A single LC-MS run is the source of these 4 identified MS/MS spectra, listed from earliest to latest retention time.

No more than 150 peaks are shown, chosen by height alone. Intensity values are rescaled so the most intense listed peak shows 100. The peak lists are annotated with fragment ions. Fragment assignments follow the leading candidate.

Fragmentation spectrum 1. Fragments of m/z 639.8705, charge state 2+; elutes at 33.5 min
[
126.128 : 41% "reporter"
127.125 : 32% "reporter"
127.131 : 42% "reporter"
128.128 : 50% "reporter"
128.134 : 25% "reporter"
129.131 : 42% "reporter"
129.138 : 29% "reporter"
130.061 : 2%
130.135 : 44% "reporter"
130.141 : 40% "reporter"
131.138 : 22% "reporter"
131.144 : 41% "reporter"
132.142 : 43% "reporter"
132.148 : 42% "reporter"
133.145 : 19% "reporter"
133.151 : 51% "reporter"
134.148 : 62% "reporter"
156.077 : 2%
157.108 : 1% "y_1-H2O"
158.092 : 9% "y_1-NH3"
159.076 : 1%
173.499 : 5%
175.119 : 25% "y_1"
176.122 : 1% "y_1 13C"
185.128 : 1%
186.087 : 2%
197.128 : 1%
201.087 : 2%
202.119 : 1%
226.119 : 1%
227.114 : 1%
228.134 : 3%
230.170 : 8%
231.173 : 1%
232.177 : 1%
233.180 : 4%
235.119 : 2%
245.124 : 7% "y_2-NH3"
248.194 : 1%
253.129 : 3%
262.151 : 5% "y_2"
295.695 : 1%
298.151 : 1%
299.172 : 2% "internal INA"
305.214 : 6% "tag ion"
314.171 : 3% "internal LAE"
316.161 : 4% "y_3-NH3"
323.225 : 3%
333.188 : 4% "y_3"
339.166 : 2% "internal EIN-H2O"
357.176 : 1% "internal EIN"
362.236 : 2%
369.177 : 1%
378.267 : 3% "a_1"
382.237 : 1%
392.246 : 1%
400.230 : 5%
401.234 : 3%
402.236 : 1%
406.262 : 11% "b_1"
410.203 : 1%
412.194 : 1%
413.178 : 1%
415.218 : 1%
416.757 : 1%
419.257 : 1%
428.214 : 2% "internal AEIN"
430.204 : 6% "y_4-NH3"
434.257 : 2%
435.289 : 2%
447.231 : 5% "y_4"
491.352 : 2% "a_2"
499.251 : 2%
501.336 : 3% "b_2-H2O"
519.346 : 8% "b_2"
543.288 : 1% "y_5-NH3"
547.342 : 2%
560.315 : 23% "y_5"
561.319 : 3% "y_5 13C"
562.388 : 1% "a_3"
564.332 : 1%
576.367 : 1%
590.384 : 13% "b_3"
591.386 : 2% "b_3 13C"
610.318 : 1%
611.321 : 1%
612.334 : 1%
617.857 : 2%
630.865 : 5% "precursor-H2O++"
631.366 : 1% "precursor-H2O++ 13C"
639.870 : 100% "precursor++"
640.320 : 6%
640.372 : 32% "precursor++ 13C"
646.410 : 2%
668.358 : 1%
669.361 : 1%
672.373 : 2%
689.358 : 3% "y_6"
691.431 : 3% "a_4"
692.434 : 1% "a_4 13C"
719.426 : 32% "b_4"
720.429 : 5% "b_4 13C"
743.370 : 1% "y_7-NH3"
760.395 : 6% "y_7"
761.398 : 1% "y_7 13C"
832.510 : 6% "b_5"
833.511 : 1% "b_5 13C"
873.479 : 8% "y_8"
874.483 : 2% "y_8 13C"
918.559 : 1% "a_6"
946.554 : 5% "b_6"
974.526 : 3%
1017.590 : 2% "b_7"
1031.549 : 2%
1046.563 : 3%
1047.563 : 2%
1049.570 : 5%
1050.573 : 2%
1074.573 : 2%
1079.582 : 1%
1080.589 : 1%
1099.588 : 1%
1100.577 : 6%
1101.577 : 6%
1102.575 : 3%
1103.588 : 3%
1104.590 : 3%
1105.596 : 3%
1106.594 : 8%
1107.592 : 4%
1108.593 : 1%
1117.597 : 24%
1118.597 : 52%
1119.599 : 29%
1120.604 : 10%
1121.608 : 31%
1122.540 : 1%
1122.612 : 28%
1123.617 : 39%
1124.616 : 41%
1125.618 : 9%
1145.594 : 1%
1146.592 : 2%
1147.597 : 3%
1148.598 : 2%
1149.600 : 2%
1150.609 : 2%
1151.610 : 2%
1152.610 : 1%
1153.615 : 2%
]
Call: [TMTpro]-TLAEINASR, probability 0.99

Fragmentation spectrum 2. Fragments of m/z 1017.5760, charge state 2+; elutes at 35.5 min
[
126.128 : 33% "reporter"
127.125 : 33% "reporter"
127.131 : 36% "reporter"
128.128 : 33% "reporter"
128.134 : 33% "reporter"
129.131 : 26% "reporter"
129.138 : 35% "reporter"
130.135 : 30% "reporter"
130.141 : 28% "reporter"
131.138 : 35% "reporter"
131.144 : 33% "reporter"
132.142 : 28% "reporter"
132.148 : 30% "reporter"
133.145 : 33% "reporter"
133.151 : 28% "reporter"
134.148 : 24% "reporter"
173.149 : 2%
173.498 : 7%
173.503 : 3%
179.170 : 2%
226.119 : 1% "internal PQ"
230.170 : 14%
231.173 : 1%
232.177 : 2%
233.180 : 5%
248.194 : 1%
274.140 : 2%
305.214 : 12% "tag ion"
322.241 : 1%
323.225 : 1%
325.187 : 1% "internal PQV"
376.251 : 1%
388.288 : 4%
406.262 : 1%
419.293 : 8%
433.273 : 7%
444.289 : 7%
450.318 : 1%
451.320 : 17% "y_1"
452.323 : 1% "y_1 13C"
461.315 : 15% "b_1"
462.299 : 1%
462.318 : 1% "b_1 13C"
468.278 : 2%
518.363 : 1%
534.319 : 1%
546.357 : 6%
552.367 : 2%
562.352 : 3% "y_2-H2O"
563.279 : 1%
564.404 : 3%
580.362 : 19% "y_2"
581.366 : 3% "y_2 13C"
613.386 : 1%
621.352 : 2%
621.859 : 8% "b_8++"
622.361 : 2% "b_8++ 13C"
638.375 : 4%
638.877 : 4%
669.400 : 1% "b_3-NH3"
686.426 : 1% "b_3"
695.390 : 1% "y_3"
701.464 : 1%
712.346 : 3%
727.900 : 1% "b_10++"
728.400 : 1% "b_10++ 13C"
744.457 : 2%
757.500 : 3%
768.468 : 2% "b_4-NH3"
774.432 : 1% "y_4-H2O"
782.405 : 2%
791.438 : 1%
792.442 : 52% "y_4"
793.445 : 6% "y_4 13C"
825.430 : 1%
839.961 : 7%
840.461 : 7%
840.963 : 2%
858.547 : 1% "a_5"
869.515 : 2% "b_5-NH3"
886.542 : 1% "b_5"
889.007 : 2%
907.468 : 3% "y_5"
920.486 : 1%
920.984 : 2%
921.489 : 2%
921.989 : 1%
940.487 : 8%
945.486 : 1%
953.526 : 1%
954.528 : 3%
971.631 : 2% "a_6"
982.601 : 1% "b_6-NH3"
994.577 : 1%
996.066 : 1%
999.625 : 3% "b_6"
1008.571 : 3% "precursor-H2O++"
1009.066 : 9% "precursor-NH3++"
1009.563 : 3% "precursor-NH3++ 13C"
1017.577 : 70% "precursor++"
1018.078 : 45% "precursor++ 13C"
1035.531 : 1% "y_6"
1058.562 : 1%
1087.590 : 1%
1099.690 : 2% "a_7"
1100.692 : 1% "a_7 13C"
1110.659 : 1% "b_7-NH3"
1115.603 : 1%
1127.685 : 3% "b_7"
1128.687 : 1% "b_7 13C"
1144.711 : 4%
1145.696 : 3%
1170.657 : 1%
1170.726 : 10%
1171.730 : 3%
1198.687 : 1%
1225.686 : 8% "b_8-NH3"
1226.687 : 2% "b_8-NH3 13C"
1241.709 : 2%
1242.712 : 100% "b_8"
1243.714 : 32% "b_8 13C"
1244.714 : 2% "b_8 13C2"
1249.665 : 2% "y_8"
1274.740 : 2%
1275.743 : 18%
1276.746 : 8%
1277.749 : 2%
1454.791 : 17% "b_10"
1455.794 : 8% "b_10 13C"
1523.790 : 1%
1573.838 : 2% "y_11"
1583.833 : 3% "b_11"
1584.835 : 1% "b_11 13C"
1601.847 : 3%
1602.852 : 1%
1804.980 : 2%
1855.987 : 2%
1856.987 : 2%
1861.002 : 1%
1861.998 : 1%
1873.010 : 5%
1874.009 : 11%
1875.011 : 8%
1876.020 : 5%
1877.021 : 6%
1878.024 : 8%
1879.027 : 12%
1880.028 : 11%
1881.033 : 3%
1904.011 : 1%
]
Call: [TMTpro]-RPQVTLQDPDEK[TMTpro], probability 0.99

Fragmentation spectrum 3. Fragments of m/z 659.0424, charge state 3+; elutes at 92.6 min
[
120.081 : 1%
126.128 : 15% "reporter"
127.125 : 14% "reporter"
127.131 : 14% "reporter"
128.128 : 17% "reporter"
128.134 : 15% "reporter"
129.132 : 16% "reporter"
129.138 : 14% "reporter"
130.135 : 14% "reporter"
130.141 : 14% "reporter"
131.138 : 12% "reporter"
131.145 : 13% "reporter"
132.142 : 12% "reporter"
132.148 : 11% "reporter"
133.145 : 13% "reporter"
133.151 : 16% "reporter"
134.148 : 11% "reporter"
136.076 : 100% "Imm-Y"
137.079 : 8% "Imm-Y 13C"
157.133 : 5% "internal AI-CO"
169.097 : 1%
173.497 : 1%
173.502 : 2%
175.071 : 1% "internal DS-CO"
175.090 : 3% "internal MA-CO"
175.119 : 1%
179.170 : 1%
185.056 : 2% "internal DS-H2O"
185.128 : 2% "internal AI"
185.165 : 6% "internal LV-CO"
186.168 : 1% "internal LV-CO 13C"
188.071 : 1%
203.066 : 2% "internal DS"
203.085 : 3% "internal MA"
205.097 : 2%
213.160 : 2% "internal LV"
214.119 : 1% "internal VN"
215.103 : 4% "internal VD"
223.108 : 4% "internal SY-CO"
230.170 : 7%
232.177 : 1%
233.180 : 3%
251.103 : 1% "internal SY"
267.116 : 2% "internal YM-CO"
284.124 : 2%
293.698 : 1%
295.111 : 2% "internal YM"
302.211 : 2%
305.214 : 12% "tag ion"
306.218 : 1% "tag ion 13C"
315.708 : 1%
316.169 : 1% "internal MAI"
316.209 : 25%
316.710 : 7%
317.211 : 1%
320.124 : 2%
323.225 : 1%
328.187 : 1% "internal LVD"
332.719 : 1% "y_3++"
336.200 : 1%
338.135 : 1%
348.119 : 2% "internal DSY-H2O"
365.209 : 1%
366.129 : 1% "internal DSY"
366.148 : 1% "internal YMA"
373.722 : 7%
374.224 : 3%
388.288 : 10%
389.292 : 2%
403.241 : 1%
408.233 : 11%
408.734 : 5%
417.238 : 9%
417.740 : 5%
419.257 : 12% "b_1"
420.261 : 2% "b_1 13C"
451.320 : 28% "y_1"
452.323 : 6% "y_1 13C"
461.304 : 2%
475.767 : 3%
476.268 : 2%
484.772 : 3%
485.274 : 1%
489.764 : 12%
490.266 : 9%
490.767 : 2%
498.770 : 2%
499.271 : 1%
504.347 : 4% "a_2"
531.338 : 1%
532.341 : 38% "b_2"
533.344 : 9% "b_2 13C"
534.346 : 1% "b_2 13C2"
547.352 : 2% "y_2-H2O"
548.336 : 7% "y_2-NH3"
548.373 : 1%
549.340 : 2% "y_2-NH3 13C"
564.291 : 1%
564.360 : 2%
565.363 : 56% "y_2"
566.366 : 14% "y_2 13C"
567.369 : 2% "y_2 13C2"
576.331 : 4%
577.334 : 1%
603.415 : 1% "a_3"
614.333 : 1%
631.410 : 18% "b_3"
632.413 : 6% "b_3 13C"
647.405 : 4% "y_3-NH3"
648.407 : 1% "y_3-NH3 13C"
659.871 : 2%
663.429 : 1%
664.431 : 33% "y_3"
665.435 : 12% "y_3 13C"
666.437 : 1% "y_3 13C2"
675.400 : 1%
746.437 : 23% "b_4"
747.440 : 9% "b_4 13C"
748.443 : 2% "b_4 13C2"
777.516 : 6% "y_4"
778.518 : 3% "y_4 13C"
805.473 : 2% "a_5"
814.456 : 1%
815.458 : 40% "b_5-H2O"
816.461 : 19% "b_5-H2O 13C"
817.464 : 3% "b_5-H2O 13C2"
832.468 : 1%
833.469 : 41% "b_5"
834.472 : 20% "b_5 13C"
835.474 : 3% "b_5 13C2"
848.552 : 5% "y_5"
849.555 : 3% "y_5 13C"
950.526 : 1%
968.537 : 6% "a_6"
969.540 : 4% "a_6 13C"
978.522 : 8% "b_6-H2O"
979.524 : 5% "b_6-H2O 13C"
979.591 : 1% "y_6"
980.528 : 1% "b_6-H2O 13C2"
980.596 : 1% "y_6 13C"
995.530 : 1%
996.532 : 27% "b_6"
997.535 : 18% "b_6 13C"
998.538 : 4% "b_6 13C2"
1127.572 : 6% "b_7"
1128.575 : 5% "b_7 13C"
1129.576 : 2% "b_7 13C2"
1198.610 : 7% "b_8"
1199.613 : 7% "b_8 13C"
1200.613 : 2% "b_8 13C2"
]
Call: [TMTpro]-NLVDSYMAIVNK[TMTpro], probability 0.99

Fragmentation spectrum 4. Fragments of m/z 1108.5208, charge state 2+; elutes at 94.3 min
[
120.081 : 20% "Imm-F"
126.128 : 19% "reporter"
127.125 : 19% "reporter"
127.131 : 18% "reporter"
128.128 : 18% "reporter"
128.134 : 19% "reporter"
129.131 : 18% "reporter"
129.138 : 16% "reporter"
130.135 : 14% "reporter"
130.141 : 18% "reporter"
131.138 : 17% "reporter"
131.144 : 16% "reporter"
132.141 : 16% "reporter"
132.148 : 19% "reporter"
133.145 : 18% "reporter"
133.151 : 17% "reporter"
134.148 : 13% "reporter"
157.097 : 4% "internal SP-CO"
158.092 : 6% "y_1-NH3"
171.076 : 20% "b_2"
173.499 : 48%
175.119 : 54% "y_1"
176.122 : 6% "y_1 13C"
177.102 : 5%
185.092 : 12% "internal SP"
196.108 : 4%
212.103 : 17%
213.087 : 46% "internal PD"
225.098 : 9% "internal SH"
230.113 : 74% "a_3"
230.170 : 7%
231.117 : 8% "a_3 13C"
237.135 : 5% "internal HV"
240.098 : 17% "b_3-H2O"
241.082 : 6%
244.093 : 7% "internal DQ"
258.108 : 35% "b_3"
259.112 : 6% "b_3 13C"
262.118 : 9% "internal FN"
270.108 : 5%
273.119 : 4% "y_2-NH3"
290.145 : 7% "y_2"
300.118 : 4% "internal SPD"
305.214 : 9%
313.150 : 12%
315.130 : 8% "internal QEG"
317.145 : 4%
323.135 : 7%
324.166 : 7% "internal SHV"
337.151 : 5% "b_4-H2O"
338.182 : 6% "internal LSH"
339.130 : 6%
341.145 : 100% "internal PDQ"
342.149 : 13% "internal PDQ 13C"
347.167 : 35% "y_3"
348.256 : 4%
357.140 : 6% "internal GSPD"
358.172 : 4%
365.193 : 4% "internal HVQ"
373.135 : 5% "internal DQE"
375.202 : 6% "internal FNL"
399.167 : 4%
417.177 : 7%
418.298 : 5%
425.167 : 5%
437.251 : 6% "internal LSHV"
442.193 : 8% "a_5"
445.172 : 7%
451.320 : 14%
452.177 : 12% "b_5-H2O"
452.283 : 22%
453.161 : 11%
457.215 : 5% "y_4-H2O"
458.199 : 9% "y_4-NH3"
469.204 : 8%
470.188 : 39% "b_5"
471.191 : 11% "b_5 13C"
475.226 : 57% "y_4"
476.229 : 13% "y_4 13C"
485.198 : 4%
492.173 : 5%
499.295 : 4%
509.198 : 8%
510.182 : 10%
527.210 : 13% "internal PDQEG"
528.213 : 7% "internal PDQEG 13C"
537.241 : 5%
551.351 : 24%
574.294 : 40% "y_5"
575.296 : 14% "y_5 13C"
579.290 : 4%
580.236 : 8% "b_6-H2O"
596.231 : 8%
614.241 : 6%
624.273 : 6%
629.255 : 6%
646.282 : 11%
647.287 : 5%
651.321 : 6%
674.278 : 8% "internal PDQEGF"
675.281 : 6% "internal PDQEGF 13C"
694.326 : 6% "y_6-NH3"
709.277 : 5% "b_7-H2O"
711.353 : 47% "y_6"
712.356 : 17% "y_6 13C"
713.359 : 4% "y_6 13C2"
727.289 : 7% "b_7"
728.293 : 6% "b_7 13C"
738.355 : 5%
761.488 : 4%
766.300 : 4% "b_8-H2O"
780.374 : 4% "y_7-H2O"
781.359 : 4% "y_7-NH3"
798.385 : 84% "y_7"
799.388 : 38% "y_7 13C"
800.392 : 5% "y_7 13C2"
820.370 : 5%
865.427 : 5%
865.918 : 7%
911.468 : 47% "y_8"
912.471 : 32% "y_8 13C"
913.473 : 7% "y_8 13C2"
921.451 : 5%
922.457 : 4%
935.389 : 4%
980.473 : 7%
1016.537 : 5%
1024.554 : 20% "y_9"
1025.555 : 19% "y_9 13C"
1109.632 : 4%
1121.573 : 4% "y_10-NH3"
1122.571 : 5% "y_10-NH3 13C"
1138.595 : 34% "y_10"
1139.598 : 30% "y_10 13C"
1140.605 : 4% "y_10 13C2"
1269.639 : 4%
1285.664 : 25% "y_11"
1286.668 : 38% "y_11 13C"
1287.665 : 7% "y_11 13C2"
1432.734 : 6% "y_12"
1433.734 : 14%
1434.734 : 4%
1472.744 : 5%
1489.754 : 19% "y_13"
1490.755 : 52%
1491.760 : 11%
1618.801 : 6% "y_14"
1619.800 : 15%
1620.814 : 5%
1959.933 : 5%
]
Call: [Acetyl]-AGSPDQEGFFNLLSHVQGDR, probability 0.99

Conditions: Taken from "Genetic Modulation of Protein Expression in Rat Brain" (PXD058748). The sample analysed here came from Rattus norvegicus. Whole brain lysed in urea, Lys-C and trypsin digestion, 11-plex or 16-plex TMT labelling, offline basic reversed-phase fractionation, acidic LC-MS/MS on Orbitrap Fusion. Sample conditions: material: whole brain. Proteins were cut into peptides with trypsin. The fragmentation method was HCD, and the measurements were made on Orbitrap Fusion.